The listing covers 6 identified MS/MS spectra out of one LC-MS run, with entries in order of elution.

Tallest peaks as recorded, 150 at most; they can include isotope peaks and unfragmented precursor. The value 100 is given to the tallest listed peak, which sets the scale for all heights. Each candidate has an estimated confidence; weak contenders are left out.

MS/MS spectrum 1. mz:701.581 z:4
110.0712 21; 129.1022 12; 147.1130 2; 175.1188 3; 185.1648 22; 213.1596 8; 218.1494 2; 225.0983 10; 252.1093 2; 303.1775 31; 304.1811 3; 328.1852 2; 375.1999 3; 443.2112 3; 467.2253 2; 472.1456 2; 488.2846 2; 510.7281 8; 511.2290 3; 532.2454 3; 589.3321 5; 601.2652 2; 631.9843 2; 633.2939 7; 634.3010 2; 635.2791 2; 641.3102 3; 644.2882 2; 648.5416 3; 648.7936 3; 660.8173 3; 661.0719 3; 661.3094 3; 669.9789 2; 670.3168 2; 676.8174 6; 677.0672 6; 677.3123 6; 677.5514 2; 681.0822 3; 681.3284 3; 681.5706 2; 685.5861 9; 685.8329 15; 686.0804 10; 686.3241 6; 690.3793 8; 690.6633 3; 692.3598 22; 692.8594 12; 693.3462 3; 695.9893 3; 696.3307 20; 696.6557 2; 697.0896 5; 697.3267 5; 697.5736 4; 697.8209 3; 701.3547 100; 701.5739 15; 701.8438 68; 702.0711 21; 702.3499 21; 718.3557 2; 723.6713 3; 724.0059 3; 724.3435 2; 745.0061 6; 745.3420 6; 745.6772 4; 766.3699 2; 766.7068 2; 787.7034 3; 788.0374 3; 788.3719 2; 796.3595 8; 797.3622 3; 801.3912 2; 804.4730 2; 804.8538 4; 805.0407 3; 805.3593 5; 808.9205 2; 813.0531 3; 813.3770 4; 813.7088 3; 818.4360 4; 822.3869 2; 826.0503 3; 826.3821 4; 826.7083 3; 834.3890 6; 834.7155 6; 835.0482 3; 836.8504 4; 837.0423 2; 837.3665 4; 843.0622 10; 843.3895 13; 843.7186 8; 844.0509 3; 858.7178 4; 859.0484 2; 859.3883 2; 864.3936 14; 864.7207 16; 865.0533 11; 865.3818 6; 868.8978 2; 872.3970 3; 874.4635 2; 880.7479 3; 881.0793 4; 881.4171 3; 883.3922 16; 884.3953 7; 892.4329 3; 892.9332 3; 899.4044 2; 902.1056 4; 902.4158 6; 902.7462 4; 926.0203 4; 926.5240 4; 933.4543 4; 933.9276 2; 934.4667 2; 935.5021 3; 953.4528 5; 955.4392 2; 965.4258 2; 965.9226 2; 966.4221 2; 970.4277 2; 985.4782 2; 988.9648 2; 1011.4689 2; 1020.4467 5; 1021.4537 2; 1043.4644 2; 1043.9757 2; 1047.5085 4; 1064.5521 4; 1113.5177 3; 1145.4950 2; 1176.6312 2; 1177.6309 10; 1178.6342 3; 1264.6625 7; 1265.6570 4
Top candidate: VLDDKFGVEKGM[+15.9949]M[+15.9949]STIHSYTNDQR
Reliability: 99%
Mods: oxidation on M12 and oxidation on M13
Bond coverage: 16 of 23
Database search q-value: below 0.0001
Species: Akkermansia muciniphila
Residues whose order the peaks leave open: G7-V8, E9-K10, G11-M13, S14-I16, N21-D22
Assigned peaks:
110.0712 immonium H
175.1188 y1
185.1648 a2
213.1596 b2
303.1775 y2
304.1811 y2 13C
328.1852 b3
443.2112 b4
510.7281 y8++
511.2290 y8++ 13C
532.2454 y4
633.2939 y5
634.3010 y5 13C
648.5416 y22++++
648.7936 y22++++ 13C
661.3094 y11++
669.9789 b18+++
670.3168 b18+++ 13C
676.8174 y23++++
677.0672 y23++++ 13C
677.3123 y23++++ 13C2
695.9893 y18+++
697.0896 precursor-H2O++++
745.0061 y19+++
745.3420 y19+++ 13C
745.6772 y19+++ 13C2
787.7034 y20+++
788.0374 y20+++ 13C
788.3719 y20+++ 13C2
796.3595 y6
797.3622 y6 13C
804.8538 y14-CH4SO++
805.3593 y14-CH4SO++ 13C
826.0503 y21+++
826.3821 y21+++ 13C
834.3890 b22+++
836.8504 y14++
864.3936 y22+++
864.7207 y22+++ 13C
865.0533 y22+++ 13C2
865.3818 y22+++ 13C3
874.4635 b8
883.3922 y7
884.3953 y7 13C
892.4329 b16++
892.9332 b16++ 13C
965.4258 y16++
965.9226 y16++ 13C
966.4221 y16++ 13C2
1011.4689 y18-CH4SO++
1020.4467 y8
1021.4537 y8 13C
1043.4644 y18++
Probable co-eluting peptide: QACADLKADAANDQTTLAER, charge 3, m/z 702.33; its peaks: y3 375.1999, y4 488.2846, y5 589.3321, y6 690.3793, b8 801.3912, y7 818.4360, y9 1047.5085

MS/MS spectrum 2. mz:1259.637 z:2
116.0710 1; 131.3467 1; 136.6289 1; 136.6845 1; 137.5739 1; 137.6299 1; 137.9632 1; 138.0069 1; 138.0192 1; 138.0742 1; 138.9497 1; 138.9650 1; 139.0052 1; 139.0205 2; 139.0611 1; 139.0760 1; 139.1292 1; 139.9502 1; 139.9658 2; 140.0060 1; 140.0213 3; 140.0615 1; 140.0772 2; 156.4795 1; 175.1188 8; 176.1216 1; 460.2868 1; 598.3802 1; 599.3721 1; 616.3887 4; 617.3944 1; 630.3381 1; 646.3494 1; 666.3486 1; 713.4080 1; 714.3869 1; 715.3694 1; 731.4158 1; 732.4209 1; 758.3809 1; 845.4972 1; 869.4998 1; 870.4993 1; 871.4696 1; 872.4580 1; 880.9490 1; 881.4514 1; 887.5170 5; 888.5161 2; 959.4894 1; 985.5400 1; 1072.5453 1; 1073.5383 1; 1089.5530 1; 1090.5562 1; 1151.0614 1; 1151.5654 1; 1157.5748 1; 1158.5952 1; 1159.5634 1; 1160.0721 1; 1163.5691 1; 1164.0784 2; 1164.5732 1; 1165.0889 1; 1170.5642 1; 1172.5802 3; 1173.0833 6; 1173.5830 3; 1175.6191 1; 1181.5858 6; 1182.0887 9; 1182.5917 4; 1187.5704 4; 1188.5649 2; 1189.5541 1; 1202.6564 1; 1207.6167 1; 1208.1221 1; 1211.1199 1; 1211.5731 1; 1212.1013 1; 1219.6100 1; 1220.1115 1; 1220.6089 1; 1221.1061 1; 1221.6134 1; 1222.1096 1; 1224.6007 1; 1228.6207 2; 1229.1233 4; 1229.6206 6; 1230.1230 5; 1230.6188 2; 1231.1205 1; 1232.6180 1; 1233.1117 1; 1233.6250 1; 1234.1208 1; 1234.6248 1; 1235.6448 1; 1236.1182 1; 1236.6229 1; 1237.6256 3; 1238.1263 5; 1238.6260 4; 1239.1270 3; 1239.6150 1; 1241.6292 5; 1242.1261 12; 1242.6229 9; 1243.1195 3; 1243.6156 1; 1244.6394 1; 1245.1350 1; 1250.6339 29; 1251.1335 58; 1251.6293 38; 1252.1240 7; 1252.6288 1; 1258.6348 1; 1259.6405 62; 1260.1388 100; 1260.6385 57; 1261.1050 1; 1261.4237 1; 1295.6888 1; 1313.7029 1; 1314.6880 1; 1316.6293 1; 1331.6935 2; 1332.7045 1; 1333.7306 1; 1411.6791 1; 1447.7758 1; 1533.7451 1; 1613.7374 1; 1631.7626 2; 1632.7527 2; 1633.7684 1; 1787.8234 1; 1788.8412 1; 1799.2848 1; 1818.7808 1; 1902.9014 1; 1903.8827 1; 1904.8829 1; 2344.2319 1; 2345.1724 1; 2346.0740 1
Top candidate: SKVQWEISNDEVTDRDTALRR
Reliability: 90%
Mods: none
Bond coverage: 9 of 20
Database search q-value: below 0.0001
Species: Akkermansia muciniphila
Residues whose order the peaks leave open: S1-E6, S8-N9, V12-D14, T17-R20
Assigned peaks:
175.1188 y1
176.1216 y1 13C
598.3802 y5-H2O
616.3887 y5
617.3944 y5 13C
666.3486 y11++
713.4080 y6-H2O
714.3869 y6-NH3
731.4158 y6
732.4209 y6 13C
758.3809 b6
869.4998 y7-H2O
870.4993 y7-H2O 13C
871.4696 b7
880.9490 y15++
881.4514 y15++ 13C
887.5170 y7
888.5161 y7 13C
1072.5453 b9
1163.5691 b20-H2O++
1164.0784 b20-H2O++ 13C
1164.5732 b20-H2O++ 13C2
1172.5802 b20++
1173.0833 b20++ 13C
1173.5830 b20++ 13C2
1187.5704 b10
1188.5649 b10 13C
1202.6564 y10
1207.6167 y20-NH3++
1208.1221 y20-NH3++ 13C
1250.6339 precursor-H2O++
1251.1335 precursor-NH3++
1251.6293 precursor-NH3++ 13C
1252.1240 precursor-NH3++ 13C2
1252.6288 precursor-NH3++ 13C3
1259.6405 precursor++
1260.1388 precursor++ 13C
1260.6385 precursor++ 13C2
1313.7029 y11-H2O
1314.6880 y11-NH3
1331.6935 y11
1332.7045 y11 13C
1613.7374 b14-H2O
1631.7626 b14
1632.7527 b14 13C
1633.7684 b14 13C2

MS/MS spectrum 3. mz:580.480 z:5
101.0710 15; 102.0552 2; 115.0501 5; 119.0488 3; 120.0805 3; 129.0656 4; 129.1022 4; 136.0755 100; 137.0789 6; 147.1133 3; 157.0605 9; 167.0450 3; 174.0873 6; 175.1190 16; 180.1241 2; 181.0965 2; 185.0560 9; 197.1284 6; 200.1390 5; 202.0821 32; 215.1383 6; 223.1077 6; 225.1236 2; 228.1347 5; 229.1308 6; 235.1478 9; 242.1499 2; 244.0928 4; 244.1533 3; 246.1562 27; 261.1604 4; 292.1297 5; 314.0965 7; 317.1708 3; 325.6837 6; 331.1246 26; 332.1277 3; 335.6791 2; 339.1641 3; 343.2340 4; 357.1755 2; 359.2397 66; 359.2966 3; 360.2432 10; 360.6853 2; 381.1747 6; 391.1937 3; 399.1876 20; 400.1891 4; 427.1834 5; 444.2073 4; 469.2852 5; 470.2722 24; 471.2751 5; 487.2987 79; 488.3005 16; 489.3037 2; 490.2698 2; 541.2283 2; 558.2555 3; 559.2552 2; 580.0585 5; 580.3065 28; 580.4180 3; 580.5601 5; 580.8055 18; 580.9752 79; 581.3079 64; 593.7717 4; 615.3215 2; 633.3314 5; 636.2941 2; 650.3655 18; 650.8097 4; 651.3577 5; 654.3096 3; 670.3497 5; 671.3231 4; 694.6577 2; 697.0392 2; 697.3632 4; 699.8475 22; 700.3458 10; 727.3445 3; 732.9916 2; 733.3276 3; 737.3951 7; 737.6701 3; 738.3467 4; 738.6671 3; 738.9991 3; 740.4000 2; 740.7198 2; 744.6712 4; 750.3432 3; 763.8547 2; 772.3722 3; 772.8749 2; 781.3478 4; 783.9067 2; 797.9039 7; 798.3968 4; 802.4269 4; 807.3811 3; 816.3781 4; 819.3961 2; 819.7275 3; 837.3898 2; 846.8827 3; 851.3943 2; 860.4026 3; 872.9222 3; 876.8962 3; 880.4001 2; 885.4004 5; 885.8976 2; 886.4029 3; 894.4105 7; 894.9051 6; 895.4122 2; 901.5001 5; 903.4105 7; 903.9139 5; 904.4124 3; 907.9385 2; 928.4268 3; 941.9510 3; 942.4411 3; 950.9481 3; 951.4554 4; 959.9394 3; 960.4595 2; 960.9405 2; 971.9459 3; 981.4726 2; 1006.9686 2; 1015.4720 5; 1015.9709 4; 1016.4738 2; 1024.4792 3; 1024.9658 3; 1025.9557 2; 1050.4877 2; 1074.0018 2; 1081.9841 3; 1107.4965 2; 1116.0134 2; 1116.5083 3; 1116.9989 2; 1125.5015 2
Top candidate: SNEINLQEFKMHEKDSGSSSYQIAR
Reliability: 99%
Mods: none
Bond coverage: 11 of 24
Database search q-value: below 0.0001
Species: Akkermansia muciniphila
Residues whose order the peaks leave open: S1-N2, L6-Q7, E8-S19
Assigned peaks:
101.0710 immonium Q
102.0552 immonium E
120.0805 immonium F
136.0755 immonium Y
137.0789 immonium Y 13C
174.0873 a2
175.1190 y1
180.1241 y3++
185.0560 b2-NH3
200.1390 IN-CO internal
202.0821 b2
228.1347 IN internal
229.1308 y2-NH3
242.1499 LQ internal
244.0928 NE internal
244.1533 y4++
246.1562 y2
292.1297 YQ internal
314.0965 b3-NH3
317.1708 y5-NH3++
325.6837 y5++
331.1246 b3
332.1277 b3 13C
339.1641 NEI-H2O internal
357.1755 NEI internal
359.2397 y3
360.2432 y3 13C
360.6853 y6-NH3++
427.1834 b4-NH3
444.2073 b4
469.2852 y4-H2O
470.2722 y4-NH3
471.2751 y4-NH3 13C
487.2987 y4
488.3005 y4 13C
489.3037 y4 13C2
541.2283 b5-NH3
558.2555 b5
633.3314 y5-NH3
650.3655 y5
654.3096 b6-NH3
727.3445 b12-H2O++
737.3951 y6
750.3432 b20+++
1050.4877 y18++
1116.0134 b20-H2O++
1116.5083 b20-H2O++ 13C

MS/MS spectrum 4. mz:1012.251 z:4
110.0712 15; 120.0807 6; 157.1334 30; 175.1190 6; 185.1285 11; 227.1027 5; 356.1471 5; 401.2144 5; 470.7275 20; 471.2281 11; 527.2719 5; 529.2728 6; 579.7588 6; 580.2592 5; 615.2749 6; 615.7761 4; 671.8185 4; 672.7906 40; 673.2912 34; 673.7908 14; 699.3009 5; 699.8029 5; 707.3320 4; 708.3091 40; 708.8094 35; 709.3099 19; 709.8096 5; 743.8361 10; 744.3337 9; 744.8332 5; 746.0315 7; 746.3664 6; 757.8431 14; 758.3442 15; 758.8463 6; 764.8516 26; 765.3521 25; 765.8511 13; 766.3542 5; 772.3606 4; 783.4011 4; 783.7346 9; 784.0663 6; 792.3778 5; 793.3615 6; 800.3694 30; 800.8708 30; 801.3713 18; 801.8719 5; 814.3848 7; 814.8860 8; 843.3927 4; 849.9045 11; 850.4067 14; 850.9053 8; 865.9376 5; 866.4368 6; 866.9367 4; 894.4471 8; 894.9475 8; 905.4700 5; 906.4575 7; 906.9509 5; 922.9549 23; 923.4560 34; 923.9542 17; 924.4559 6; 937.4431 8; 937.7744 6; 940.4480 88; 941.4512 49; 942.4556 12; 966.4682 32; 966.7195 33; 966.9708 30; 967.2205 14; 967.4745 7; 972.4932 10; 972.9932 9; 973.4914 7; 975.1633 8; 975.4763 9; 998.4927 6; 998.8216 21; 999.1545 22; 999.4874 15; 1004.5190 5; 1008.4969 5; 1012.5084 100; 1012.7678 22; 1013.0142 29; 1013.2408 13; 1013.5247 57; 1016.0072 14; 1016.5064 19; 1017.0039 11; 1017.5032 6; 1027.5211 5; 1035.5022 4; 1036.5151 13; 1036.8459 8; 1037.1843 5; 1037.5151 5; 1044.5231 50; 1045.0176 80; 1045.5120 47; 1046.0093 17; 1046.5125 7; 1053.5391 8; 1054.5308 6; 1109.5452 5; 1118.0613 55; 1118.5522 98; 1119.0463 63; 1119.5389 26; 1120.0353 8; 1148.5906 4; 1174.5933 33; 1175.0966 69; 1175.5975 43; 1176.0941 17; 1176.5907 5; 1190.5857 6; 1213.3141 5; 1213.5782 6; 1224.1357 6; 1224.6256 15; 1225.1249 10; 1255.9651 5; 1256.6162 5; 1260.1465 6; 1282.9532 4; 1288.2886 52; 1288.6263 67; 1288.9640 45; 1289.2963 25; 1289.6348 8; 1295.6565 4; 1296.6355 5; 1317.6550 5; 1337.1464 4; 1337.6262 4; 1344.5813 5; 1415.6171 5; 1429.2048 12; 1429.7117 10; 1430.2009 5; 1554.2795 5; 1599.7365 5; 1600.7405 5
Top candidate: ALPEETIRACEEADAVLFGSVGGPKWEHLPANEQPER
Reliability: 99%
Mods: none
Bond coverage: 22 of 36
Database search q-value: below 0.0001
Species: Akkermansia muciniphila
Residues whose order the peaks leave open: A1-L2, P3-E11, P24-E27, N32-E33, P35-E36
Assigned peaks:
110.0712 immonium H
120.0807 immonium F
157.1334 a2
175.1190 y1
185.1285 b2
227.1027 PE internal
356.1471 PEE internal
401.2144 y3
470.7275 y8++
471.2281 y8++ 13C
527.2719 y9++
529.2728 y4
671.8185 b12++
707.3320 b13++
764.8516 b14++
765.3521 b14++ 13C
765.8511 b14++ 13C2
766.3542 b14++ 13C3
772.3606 y6
783.4011 y21+++
783.7346 y21+++ 13C
784.0663 y21+++ 13C2
800.3694 b15++
800.8708 b15++ 13C
801.3713 b15++ 13C2
801.8719 b15++ 13C3
843.3927 y7
849.9045 b16++
850.4067 b16++ 13C
850.9053 b16++ 13C2
865.9376 y14++
866.4368 y14++ 13C
866.9367 y14++ 13C2
894.4471 y15++
894.9475 y15++ 13C
906.4575 b17++
922.9549 y16++
923.4560 y16++ 13C
923.9542 y16++ 13C2
924.4559 y16++ 13C3
940.4480 y8
941.4512 y8 13C
942.4556 y8 13C2
972.4932 y17++
972.9932 y17++ 13C
973.4914 y17++ 13C2
998.4927 b28+++
998.8216 b28+++ 13C
999.1545 b28+++ 13C2
999.4874 b28+++ 13C3
1008.4969 b19++
1016.0072 y18++
1016.5064 y18++ 13C
1017.0039 y18++ 13C2
1017.5032 y18++ 13C3
1035.5022 y19-H2O++
1036.5151 y9-NH3
1037.5151 y9-NH3 13C
1044.5231 y19++
1045.0176 y19++ 13C
1045.5120 y19++ 13C2
1046.0093 y19++ 13C3
1053.5391 y9
1109.5452 y20-NH3++
1118.0613 y20++
1174.5933 y21++
1175.0966 y21++ 13C
1175.5975 y21++ 13C2
1176.0941 y21++ 13C3
1190.5857 y10
1213.5782 b11
1224.1357 y22++
1599.7365 b15
1600.7405 b15 13C

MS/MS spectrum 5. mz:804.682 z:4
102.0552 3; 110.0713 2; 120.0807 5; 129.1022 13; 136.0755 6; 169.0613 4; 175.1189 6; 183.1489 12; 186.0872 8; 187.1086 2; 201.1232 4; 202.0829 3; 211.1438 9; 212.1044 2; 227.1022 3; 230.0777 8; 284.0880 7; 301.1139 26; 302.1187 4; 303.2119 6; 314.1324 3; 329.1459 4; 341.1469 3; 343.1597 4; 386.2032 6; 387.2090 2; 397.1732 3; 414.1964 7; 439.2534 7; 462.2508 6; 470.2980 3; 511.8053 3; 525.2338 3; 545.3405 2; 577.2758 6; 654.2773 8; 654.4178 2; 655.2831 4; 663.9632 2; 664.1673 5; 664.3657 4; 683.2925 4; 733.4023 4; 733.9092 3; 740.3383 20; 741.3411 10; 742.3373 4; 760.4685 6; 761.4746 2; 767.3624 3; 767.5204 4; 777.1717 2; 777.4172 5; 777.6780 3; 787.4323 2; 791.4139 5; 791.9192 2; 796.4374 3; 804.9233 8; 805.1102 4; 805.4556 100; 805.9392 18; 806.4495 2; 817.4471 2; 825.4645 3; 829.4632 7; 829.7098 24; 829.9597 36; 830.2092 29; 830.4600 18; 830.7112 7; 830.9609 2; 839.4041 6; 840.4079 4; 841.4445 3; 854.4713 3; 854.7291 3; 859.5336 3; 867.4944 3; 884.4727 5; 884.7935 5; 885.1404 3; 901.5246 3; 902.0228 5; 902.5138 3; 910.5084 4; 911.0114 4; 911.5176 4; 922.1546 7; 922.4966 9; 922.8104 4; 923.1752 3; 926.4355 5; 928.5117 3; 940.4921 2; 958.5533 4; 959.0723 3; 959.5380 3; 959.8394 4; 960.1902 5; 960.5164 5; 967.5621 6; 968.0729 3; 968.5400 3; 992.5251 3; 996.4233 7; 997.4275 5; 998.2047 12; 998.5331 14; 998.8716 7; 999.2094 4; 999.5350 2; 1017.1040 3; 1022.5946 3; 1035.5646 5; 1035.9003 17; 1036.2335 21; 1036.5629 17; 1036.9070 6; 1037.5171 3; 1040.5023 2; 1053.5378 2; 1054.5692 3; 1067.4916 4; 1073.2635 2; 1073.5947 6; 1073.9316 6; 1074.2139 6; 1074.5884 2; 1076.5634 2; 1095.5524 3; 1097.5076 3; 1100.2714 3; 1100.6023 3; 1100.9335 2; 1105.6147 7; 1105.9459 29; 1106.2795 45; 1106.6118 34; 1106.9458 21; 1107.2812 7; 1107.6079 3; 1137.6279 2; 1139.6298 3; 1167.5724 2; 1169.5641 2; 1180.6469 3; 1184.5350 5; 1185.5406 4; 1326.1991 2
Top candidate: DLKIALLLGGPGAEREVSLVSGNSVYDALCR
Reliability: 90%
Mods: none
Bond coverage: 11 of 30
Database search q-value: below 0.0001
Species: Akkermansia muciniphila
Residues whose order the peaks leave open: D1-I4, A5-L6, L7-S18, L19-V20, G22-N23, A28-C30
Assigned peaks:
102.0552 immonium E
136.0755 immonium Y
175.1189 y1
201.1232 a2
462.2508 y4
470.2980 b4
577.2758 y5
654.4178 b6
740.3383 y6
741.3411 y6 13C
839.4041 y7
840.4079 y7 13C
901.5246 b18-H2O++
902.0228 b18-H2O++ 13C
910.5084 b18++
911.0114 b18++ 13C
911.5176 b18++ 13C2
926.4355 y8
958.5533 b19-NH3++
1097.5076 y10
1180.6469 b24-NH3++
1184.5350 y11
1185.5406 y11 13C

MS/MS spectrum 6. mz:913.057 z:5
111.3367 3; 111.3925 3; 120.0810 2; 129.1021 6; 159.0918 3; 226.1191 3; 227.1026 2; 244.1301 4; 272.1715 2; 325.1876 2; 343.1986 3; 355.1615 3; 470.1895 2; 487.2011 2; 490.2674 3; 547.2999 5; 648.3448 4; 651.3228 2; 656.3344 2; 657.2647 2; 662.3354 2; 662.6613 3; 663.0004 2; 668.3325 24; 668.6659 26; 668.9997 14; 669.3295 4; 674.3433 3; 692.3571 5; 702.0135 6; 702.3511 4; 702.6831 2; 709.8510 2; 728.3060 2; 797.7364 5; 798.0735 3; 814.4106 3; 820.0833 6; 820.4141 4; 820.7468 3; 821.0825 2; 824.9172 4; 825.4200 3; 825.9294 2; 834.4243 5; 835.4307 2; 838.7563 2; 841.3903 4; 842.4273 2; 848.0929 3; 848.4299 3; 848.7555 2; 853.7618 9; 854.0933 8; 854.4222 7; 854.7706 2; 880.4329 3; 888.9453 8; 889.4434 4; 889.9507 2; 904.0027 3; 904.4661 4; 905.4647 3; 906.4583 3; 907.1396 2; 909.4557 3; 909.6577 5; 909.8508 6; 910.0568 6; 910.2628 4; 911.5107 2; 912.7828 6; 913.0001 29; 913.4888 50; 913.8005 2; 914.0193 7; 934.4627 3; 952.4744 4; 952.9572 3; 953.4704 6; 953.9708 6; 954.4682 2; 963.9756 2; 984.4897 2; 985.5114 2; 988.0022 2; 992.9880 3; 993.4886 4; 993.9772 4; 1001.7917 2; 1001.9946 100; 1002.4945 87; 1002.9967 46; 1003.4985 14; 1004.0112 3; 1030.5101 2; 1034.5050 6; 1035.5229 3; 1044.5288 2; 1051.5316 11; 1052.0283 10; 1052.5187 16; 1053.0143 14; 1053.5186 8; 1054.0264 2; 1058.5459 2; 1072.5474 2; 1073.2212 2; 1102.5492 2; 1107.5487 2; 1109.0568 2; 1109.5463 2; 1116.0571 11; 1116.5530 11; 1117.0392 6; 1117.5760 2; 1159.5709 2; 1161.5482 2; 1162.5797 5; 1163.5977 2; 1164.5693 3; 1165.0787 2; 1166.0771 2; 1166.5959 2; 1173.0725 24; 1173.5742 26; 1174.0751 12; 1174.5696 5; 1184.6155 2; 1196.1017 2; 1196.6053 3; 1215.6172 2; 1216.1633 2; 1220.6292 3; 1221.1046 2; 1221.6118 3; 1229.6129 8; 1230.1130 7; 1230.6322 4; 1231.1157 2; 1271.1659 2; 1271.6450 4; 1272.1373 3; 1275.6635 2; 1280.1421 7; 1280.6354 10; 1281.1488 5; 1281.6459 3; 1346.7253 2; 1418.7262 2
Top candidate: DKVFTTPQEDWAISREVVENLTPEQCQAALKEAWTGAFPR
Reliability: 99%
Mods: none
Bond coverage: 23 of 39
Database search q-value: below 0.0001
Species: Akkermansia muciniphila
Residues whose order the peaks leave open: D1-K2, P7-Q8, E9-D10, W11-E16, C26-A28, L30-K31, E32-A33, G36-F38, P39-R40
Assigned peaks:
120.0810 immonium F
159.0918 immonium W
226.1191 b2-H2O
227.1026 b2-NH3
244.1301 b2
272.1715 y2
325.1876 b3-H2O
343.1986 b3
355.1615 PQE internal
470.1895 PQED internal
490.2674 b4
547.2999 y5
648.3448 y6
657.2647 PEQCQA internal
668.3325 b17+++
668.6659 b17+++ 13C
668.9997 b17+++ 13C2
669.3295 b17+++ 13C3
674.3433 b6-H2O
692.3571 b6
702.0135 y19+++
702.3511 y19+++ 13C
702.6831 y19+++ 13C2
820.0833 b21+++
820.4141 b21+++ 13C
820.7468 b21+++ 13C2
821.0825 b21+++ 13C3
824.9172 y15++
825.4200 y15++ 13C
834.4243 y7
835.4307 y7 13C
853.7618 b22+++
854.0933 b22+++ 13C
854.4222 b22+++ 13C2
880.4329 y16-NH3++
888.9453 y16++
889.4434 y16++ 13C
889.9507 y16++ 13C2
909.4557 precursor-H2O^5
909.6577 precursor-NH3^5
909.8508 precursor-NH3^5 13C
910.0568 precursor-NH3^5 13C2
910.2628 precursor-NH3^5 13C3
952.4744 b16++
953.4704 y17++
953.9708 y17++ 13C
954.4682 y17++ 13C2
992.9880 b17-H2O++
993.4886 b17-NH3++
1001.9946 b17++
1002.4945 b17++ 13C
1002.9967 b17++ 13C2
1003.4985 b17++ 13C3
1034.5050 y9
1051.5316 b18++
1052.0283 b18++ 13C
1052.5187 y19++
1053.0143 y19++ 13C
1053.5186 y19++ 13C2
1054.0264 y19++ 13C3
1109.0568 y20++
1116.0571 b19++
1116.5530 b19++ 13C
1161.5482 b10
1164.5693 b20-NH3++
1165.0787 b20-NH3++ 13C
1166.0771 y21++
1173.0725 b20++
1173.5742 b20++ 13C
1174.0751 b20++ 13C2
1174.5696 b20++ 13C3
1215.6172 y32+++
1220.6292 b21-H2O++
1221.1046 b21-NH3++
1221.6118 y22-H2O++
1229.6129 b21++
1230.1130 b21++ 13C
1271.6450 b22-NH3++
1272.1373 b22-NH3++ 13C
1275.6635 y11
1280.1421 b22++
1280.6354 b22++ 13C
1346.7253 y12

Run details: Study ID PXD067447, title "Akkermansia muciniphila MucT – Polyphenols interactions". The sample originates from Akkermansia muciniphila ATCC BAA-835. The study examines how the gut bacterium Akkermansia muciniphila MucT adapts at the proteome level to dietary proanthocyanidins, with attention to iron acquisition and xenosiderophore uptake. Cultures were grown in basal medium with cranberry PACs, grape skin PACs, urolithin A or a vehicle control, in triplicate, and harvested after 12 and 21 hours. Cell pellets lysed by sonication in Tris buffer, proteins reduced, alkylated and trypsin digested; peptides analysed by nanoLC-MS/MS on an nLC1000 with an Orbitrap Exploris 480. The sample: strain: MucT (ATCC BAA-835); material: cells; medium: basal medium; treatment: vehicle control; time: 21 h. The peptides result from digestion with trypsin. Precursors were fragmented using HCD; instrument: Orbitrap Exploris 480.